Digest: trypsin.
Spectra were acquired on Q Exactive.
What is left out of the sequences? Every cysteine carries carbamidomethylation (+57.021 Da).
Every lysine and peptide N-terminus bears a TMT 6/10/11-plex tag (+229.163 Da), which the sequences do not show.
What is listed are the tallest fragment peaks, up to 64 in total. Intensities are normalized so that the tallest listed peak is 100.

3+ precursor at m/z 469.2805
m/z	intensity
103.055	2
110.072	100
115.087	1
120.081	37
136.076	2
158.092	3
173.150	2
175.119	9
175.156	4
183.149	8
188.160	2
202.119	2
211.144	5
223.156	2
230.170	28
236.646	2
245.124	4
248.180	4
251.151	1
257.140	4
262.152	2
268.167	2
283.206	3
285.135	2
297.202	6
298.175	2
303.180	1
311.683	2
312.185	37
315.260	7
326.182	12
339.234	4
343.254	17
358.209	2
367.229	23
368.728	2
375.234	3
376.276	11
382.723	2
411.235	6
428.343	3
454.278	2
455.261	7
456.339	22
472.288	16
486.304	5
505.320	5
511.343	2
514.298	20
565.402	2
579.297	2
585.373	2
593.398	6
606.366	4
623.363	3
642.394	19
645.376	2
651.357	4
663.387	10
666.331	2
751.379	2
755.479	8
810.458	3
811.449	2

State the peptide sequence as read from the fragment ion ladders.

Precursor m/z 469.2805 at 3+ works out to 1404.820 Da neutral mass.

y ions, from the C-terminus, starting at water plus a proton (19.018):
y1 175.119: +156.101 = R
y2 262.152: +87.033 = S
y3 375.234: +113.082 = L/I
y4 472.288: +97.054 = P
y5 585.373: +113.085 = L/I
y6 642.394: +57.021 = G
y7 755.479: +113.085 = L/I
Between the last y ion and the whole peptide (MH+): 650.35 = a stretch that the mass alone does not identify

Series: b; read from: N-terminus; start: a proton (1.007):
b1 367.229: +366.222 = H with the terminal +229.16
b2 514.298: +147.069 = F
b3 651.357: +137.059 = H

matched_peptide = HFHLGLPLSR; calculated_mass = 1404.819 Da. The steps do not tell L from I, so the letters chosen there are not shown by the ladders.

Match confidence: almost certain
Annotated peaks: y1 (175.119) | y2 (262.152) | y3 (375.234) | y4 (472.288) | y4++ (236.646) | y5 (585.373) | y6 (642.394) | y7 (755.479) | b1 (367.229) | b2 (514.298) | b3 (651.357) | b3++ (326.182) | b4++ (382.723) | b5++ (411.235) | y1-NH3 (158.092) | y2-NH3 (245.124) | y3-NH3 (358.209) | y4-H2O (454.278) | y4-NH3 (455.261) | a1 (339.234) | a2 (486.304) | a3 (623.363) | internal LP-CO (183.149) | internal LP (211.144) | internal HL-CO (223.156) | internal HL (251.151) | internal FH-CO (257.140) | internal GLP (268.167) | internal FH (285.135) | internal PLS (298.175) | imm H (110.072) | imm F (120.081) | tag ion (230.170)